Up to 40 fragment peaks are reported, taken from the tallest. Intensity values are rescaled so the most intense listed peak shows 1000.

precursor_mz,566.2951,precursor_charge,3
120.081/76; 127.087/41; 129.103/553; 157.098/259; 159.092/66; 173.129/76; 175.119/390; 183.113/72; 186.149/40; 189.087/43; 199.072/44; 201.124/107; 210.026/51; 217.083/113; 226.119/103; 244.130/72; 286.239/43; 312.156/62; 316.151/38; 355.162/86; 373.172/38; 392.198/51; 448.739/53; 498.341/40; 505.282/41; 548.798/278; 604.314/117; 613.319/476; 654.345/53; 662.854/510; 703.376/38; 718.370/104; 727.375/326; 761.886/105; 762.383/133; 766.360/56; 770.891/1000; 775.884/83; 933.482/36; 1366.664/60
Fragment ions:
175.119  y1
392.198  y6^2
448.739  y7^2
505.282  y8^2
548.798  y9^2
613.319  y10^2
662.854  y11^2
727.375  y12^2
770.891  y13^2
157.098  b1
244.130  b2
373.172  b3
761.886  b13^2
766.360  y6-NH3
604.314  y10-H2O^2
654.345  y11-NH3^2
718.370  y12-H2O^2
762.383  y13-NH3^2
226.119  b2-H2O
355.162  b3-H2O
129.103  a1
173.129  internal-SL-CO
183.113  internal-SL-H2O
189.087  internal-SE-CO
199.072  internal-SE-H2O
201.124  internal-SL
217.083  internal-SE
316.151  internal-SEV
Leading candidate: (carb)-LSEVESLLHAERDR - good
Elemental formula: C70H117N23O26 | Calculated mass: 1695.8540 Da | Source protein: Putative Response regulator (NITINOP_2561, A0A0S4KVX9) | Location: 192-205 | Observed mass: 1695.863 Da | Order taken from the database: H9-D13

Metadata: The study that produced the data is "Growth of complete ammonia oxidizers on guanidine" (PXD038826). Species: Candidatus Nitrospira inopinata. Cleaved with trypsin. Acquisition: HCD on Q Exactive HF.